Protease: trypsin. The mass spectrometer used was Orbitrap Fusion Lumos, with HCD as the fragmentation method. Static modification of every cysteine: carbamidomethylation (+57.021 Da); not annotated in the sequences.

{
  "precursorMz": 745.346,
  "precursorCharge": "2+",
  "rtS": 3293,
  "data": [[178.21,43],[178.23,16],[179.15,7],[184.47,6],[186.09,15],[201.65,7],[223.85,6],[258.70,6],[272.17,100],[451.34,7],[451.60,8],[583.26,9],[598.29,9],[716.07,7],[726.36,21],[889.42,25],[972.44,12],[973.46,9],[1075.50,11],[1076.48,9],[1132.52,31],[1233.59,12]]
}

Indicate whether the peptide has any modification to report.
Negative.

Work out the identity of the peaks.
* 186.09 = b3
* 272.17 = y2
* 583.26 = b7-H2O
* 598.29 = y5
* 726.36 = y7
* 889.42 = y8
* 1075.50 = y9
* 1132.52 = y10

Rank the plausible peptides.
GGAATGWYGANPDPR, 99%

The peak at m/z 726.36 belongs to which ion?
Identity of m/z 726.36: y7 - the last 7 residues (GANPDPR), charge 1+.

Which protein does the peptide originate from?
Homeobox protein Nkx-2.4 (NKX2-4, Q9H2Z4), residues 130 to 144.

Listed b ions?
b3.